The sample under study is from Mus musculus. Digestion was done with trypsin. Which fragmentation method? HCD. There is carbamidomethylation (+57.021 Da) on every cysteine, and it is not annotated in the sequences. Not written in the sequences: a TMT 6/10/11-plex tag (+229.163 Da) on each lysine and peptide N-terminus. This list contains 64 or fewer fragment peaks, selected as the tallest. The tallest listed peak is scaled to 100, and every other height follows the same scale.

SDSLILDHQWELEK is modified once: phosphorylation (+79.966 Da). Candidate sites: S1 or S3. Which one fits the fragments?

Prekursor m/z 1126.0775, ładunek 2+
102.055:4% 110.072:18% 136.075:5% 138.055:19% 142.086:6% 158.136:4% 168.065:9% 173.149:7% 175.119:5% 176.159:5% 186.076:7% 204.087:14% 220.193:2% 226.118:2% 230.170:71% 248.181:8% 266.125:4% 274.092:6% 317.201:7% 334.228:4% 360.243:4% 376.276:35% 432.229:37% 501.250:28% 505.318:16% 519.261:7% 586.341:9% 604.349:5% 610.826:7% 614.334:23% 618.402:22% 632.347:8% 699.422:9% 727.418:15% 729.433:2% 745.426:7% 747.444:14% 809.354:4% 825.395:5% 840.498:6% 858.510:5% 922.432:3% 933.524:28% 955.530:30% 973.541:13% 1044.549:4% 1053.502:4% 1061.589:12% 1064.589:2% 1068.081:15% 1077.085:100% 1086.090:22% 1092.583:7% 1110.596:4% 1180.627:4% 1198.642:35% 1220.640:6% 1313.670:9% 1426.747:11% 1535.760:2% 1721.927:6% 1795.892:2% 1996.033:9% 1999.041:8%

The modification is assigned to S3: SDS(+79.97)LILDHQWELEK. The assignment to S3 agrees with b_1 at 317.201 and b_2 at 432.229, while the assignment to S1 does not.

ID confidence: almost certain
Fragment assignments: 376.28 -> y_1; 505.32 -> y_2; 618.40 -> y_3; 747.44 -> y_4; 933.52 -> y_5; 1061.59 -> y_6; 1198.64 -> y_7; 1313.67 -> y_8; 1426.75 -> y_9; 317.20 -> b_1; 432.23 -> b_2; 825.40 -> b_5; 1053.50 -> b_7; 729.43 -> y_4-H2O; 1044.55 -> y_6-NH3; 1180.63 -> y_7-H2O; 1721.93 -> y_12-H3PO4; 501.25 -> b_3-H3PO4; 614.33 -> b_4-H3PO4; 727.42 -> b_5-H3PO4; 840.50 -> b_6-H3PO4; 955.53 -> b_7-H3PO4; 1092.58 -> b_8-H3PO4; 1220.64 -> b_9-H3PO4; 610.83 -> b_9-H3PO4^2; 1535.76 -> b_11-H3PO4; 1077.09 -> precursor-H3PO4^2; 266.13 -> internal-HQ; 102.06 -> immonium E; 110.07 -> immonium H; 230.17 -> cleaved tag